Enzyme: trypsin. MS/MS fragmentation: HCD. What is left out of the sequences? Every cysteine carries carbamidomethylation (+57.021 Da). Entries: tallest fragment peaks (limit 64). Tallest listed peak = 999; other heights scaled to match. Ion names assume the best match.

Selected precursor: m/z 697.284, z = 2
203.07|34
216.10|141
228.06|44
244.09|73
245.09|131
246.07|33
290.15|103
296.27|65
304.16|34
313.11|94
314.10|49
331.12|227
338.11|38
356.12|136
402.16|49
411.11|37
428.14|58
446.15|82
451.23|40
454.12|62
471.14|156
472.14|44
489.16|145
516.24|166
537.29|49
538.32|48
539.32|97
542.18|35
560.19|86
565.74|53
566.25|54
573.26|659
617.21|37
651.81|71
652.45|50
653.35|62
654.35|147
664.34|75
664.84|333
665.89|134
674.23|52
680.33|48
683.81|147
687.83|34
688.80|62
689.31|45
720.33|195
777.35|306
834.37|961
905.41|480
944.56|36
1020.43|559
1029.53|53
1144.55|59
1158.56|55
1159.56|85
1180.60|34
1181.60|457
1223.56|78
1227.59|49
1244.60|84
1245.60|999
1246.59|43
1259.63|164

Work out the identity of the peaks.
290.15 y2
516.24 y4
573.26 y5
720.33 y6
777.35 y7
834.37 y8
905.41 y9
1020.43 y10
246.07 b2
489.16 b4
560.19 b5
617.21 b6
674.23 b7
402.16 y3-17
565.74 y11-18^2+
228.06 b2-18
356.12 b3-18
471.14 b4-18
542.18 b5-18
216.10 int SQ
244.09 int QD
313.11 int SQD-18
331.12 int SQD
566.25 y11-18^2+ isotope

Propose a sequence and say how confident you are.
- [Carbamyl]-DSQDAGGFGPEDR - 0.99

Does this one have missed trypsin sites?
There are none.